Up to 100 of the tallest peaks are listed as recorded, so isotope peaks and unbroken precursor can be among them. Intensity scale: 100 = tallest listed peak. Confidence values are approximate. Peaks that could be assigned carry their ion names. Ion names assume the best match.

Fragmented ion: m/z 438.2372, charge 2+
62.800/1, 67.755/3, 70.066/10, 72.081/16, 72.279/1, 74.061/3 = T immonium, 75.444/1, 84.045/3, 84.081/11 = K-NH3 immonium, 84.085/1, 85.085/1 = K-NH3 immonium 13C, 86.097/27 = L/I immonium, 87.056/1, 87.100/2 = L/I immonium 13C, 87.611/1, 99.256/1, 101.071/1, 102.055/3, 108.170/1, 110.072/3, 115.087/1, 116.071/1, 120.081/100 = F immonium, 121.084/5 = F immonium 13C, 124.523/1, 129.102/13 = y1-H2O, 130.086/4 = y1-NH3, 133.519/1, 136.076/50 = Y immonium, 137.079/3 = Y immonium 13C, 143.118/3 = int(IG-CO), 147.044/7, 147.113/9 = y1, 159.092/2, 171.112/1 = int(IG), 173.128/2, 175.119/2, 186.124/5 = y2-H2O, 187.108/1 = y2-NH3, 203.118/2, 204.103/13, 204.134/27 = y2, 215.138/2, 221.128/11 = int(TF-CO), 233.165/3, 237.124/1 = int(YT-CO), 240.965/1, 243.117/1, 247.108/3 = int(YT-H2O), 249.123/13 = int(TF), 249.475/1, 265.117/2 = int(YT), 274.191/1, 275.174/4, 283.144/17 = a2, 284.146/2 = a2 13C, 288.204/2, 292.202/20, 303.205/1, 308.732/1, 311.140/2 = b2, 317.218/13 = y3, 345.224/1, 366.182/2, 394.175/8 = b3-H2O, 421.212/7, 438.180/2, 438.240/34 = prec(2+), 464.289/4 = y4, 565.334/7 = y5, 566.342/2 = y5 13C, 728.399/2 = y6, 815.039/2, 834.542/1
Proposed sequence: FYTFIGK (firm, 99%)
Monoisotopic mass: 874.4589 Da
Precursor mass error: +1.1 ppm
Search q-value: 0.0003
Observed mass: 874.460 Da
Order not fixed by the main ion series: none

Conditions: enzyme=trypsin. Instrument = Q Exactive; fragmentation = HCD.